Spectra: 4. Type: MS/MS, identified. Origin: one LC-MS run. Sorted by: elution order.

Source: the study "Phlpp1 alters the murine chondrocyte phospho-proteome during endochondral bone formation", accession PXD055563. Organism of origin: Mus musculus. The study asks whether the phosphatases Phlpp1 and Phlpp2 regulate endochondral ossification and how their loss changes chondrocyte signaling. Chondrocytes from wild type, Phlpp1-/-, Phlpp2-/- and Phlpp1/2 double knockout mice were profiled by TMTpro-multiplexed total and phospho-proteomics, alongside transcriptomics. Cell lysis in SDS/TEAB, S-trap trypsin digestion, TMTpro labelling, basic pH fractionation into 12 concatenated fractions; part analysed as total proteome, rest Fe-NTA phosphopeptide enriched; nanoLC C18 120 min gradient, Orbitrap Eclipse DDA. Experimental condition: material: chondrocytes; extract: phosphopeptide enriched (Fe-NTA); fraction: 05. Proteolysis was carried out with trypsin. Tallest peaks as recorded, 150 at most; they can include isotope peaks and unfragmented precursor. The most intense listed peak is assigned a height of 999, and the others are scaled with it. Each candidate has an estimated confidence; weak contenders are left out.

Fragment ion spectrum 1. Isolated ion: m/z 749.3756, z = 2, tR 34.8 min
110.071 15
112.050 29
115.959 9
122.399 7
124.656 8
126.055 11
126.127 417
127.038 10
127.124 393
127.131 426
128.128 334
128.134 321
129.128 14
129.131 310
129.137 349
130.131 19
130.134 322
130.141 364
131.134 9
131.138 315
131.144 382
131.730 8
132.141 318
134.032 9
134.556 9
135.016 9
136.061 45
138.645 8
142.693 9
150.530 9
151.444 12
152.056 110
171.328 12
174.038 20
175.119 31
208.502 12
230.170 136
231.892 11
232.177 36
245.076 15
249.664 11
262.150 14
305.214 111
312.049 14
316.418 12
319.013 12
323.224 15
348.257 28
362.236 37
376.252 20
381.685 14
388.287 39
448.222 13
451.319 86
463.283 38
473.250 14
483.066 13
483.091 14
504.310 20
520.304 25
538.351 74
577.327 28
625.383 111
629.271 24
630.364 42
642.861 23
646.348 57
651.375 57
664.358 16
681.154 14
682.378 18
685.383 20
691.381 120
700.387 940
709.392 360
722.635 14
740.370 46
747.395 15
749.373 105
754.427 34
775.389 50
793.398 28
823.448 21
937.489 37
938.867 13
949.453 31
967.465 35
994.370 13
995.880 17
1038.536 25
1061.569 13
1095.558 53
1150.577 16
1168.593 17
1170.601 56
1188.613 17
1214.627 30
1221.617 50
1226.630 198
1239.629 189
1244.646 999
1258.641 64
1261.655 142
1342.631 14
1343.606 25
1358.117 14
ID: [TMTpro]-GTGGS[Phospho]ESSK[TMTpro], 0.95; or [TMTpro]-GTGGSES[Phospho]SK[TMTpro], 0.05
Matched peaks, taking the likeliest candidate:
reporter: 126.13
reporter: 127.12
reporter: 127.13
reporter: 128.13
reporter: 128.13
reporter: 129.13
reporter: 129.13
reporter: 129.14
reporter: 130.13
reporter: 130.13
reporter: 130.14
reporter: 131.13
reporter: 131.14
reporter: 131.14
reporter: 132.14
intact tag: 305.21
b1: 362.24
y1: 451.32
b2: 463.28
b3: 520.30
y2: 538.35
b4: 577.33
y3: 625.38
b5-98: 646.35
parent-98^2+: 700.39
parent-18^2+: 740.37
parent^2+: 749.37
y4: 754.43
b6-98: 775.39
y5-98: 823.45
y7-98: 937.49
b8-98: 949.45
y8-98: 1038.54

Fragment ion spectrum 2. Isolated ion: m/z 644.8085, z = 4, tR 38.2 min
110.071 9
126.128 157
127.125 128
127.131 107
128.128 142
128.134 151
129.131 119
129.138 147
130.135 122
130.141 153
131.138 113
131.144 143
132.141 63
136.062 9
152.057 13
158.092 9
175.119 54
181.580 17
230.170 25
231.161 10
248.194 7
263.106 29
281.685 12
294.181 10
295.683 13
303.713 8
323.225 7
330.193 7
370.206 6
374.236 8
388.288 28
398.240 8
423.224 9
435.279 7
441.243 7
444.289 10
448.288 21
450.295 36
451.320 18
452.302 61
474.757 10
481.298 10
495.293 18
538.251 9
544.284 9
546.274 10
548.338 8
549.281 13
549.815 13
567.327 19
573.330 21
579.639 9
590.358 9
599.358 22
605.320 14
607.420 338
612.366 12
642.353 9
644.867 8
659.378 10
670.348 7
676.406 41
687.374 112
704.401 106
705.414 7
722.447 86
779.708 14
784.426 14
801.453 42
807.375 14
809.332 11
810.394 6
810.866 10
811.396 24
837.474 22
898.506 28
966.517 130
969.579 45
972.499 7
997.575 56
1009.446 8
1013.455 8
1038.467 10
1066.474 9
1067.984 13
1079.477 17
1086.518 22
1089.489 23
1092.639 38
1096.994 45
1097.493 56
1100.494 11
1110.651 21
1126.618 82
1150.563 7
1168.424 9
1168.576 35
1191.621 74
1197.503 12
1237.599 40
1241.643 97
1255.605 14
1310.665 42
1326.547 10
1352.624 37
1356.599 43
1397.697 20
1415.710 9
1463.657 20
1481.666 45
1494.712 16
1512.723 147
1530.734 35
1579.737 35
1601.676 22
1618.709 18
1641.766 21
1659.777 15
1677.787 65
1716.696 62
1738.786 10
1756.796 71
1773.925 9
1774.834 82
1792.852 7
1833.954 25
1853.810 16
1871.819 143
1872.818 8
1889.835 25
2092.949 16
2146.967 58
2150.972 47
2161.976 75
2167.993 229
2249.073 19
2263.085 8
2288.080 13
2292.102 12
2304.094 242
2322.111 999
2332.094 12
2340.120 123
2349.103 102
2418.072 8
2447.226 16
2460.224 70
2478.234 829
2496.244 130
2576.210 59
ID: [TMTpro]-RENPPVEDS[Phospho]SDEDDK[TMTpro]R, 0.95
Matched peaks:
reporter: 126.13
reporter: 127.13
reporter: 127.13
reporter: 128.13
reporter: 128.13
reporter: 129.13
reporter: 129.14
reporter: 130.14
reporter: 130.14
reporter: 131.14
reporter: 131.14
reporter: 132.14
y1-17: 158.09
y1: 175.12
b1^2+: 231.16
PPV internal: 294.18
b2^2+: 295.68
PPVE internal: 423.22
b5-17^2+: 441.24
y5-18^2+: 474.76
PPVED internal: 538.25
b2-17: 573.33
b2: 590.36
y2: 607.42
a3: 676.41
b3-17: 687.37
b3: 704.40
y3-17: 705.41
y3: 722.45
b4-17: 784.43
b4: 801.45
y4: 837.47
b5: 898.51
y5: 966.52
a6: 969.58
b6: 997.58
b7: 1126.62
y7-18: 1150.56
y7: 1168.58
y8-98: 1237.60
b8: 1241.64
b9-98: 1310.67
y9-98: 1352.62
b10-98: 1397.70
y10-98: 1481.67
b11-98: 1512.72
b12-98: 1641.77
y12-98: 1677.79
b13-98: 1756.80
y13-98: 1774.83
b14-98: 1871.82
b14-98 isotope: 1872.82
parent: 2576.21

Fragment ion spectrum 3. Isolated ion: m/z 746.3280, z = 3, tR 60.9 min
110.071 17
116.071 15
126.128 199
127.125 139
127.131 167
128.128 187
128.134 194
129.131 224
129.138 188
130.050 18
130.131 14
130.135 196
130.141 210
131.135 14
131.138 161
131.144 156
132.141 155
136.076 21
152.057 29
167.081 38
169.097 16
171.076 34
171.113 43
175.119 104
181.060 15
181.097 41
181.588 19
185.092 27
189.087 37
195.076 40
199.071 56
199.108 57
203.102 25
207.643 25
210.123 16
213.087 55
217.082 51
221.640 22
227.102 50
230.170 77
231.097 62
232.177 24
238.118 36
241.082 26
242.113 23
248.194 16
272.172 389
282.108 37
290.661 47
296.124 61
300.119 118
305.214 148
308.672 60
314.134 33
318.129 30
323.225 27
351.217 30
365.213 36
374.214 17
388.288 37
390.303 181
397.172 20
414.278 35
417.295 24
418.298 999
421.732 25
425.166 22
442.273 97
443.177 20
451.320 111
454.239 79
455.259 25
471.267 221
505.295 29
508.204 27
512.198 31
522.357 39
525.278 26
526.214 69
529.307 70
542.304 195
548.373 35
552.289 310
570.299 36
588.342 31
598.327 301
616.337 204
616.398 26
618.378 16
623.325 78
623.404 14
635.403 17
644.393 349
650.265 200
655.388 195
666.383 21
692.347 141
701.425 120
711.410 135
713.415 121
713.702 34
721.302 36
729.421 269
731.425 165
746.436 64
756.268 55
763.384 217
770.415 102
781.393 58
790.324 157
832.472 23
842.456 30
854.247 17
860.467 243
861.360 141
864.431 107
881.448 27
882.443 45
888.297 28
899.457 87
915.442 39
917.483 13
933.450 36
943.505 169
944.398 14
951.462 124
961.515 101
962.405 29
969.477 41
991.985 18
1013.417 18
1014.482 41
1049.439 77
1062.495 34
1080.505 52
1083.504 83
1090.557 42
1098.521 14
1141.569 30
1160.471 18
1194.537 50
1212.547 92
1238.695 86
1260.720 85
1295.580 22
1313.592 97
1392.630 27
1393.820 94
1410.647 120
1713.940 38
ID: [TMTpro]-IPESETESTAS[Phospho]APNS[Phospho]PR, 0.95; or [TMTpro]-IPESETES[Phospho]TASAPNS[Phospho]PR, 0.05
Matched peaks, taking the likeliest candidate:
reporter: 126.13
reporter: 127.13
reporter: 127.13
reporter: 128.13
reporter: 128.13
reporter: 129.13
reporter: 129.14
reporter: 130.13
reporter: 130.14
reporter: 130.14
reporter: 131.14
reporter: 131.14
reporter: 131.14
reporter: 132.14
AP internal: 169.10
ST-18 internal: 171.08
y1: 175.12
ST internal: 189.09
ES-18 internal: 199.07
PE-28 internal: 199.11
ET-28 internal: 203.10
ET-18 internal: 213.09
ES internal: 217.08
PE internal: 227.10
ET internal: 231.10
y2: 272.17
PES-18 internal: 296.12
SET-18 internal: 300.12
intact tag: 305.21
PES internal: 314.13
SET internal: 318.13
a1: 390.30
b1: 418.30
PESE internal: 443.18
y5-98: 552.29
a3: 616.40
y6-98: 623.33
b3: 644.39
y5: 650.27
b4-18: 713.42
y6: 721.30
b4: 731.43
y7-98: 790.32
a5: 832.47
b5-18: 842.46
b5: 860.47
y8-98: 861.36
y7: 888.30
b6-18: 943.51
b6: 961.52
y9-98: 962.41
y10-98: 1049.44
b7: 1090.56

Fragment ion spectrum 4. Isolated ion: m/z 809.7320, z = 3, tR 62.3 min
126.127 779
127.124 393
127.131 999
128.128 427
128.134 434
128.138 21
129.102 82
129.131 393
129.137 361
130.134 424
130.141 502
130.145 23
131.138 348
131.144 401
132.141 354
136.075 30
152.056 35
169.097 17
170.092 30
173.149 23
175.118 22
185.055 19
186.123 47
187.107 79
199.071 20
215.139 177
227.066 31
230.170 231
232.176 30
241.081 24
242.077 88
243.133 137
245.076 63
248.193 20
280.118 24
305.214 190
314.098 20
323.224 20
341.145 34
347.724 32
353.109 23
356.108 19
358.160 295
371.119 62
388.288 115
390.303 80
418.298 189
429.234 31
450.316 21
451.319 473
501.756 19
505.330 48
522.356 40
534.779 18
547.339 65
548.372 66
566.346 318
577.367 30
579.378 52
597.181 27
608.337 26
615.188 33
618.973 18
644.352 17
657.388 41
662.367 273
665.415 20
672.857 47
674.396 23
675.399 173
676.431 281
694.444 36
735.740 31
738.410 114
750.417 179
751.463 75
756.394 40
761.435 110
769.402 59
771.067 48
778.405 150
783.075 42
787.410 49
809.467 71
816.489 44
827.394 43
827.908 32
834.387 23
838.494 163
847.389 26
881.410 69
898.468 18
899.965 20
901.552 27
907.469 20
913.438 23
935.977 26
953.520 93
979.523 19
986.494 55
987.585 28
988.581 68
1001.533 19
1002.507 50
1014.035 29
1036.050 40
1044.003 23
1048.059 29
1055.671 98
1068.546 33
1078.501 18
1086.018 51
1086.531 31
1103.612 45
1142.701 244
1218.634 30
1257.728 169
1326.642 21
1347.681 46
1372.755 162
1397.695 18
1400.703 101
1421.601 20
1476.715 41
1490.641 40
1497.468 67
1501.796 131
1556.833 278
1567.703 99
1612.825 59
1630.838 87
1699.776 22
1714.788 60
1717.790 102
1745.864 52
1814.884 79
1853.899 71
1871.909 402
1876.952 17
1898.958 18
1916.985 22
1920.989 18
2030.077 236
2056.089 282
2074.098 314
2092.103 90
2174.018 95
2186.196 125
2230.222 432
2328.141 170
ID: [TMTpro]-LSTS[Phospho]PATRDEAAS[Phospho]PGAK[TMTpro], 0.90; or [TMTpro]-LST[Phospho]SPATRDEAAS[Phospho]PGAK[TMTpro], 0.10
Matched peaks, taking the likeliest candidate:
reporter: 126.13
reporter: 127.12
reporter: 127.13
reporter: 128.13
reporter: 128.13
reporter: 128.14
reporter: 129.13
reporter: 129.14
reporter: 130.13
reporter: 130.14
reporter: 130.15
reporter: 131.14
reporter: 131.14
reporter: 132.14
intact tag: 305.21
a1: 390.30
b1: 418.30
y1: 451.32
b2: 505.33
y2: 522.36
y3: 579.38
b9-98^2+: 608.34
y10-98^2+: 644.35
b10-98^2+: 672.86
b4-98: 675.40
y4: 676.43
y6-98: 816.49
b13-98^2+: 827.39
y13^2+: 827.91
y13-98: 1556.83